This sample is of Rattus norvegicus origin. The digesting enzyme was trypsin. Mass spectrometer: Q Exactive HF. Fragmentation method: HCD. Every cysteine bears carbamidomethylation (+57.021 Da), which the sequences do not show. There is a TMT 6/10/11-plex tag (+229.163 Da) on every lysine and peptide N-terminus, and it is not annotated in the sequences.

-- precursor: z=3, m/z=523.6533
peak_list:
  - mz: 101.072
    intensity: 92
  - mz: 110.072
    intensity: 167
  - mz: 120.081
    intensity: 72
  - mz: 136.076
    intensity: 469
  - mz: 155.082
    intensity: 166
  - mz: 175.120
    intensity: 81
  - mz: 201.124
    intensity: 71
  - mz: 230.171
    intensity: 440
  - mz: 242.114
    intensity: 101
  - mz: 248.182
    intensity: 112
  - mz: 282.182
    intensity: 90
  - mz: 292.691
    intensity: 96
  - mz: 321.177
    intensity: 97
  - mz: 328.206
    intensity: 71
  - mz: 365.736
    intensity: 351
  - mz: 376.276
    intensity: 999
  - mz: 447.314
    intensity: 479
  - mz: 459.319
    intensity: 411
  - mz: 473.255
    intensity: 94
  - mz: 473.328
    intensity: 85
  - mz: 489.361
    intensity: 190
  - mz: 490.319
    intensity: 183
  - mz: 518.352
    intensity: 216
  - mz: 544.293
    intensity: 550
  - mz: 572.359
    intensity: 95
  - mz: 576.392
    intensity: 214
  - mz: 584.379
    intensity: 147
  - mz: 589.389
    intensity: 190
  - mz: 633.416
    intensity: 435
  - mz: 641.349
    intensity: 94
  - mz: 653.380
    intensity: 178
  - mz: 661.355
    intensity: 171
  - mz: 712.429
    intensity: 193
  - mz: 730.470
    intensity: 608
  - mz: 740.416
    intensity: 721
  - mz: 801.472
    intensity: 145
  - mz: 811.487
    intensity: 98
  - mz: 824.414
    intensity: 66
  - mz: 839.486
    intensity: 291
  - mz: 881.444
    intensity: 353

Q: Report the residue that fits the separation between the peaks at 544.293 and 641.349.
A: Observed 97.056, residue mass 97.053, matched to proline (P).

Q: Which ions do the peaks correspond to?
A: 376.276: y1; 740.416: b5; 730.470: y5; 544.293: b3; 230.171: intact tag; 633.416: y4; 365.736: y5²⁺; 839.486: b6; 576.392: y3; 489.361: y2; 155.082: internal-PG; 242.114: internal-PGS; 811.487: a6; 641.349: b4; 473.255: b2; 101.072: imm. Q; 201.124: internal-SL

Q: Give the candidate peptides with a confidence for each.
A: DQAPVVPGSLK, confident, 99%

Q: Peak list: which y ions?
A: y1, y2, y3, y4 and y5.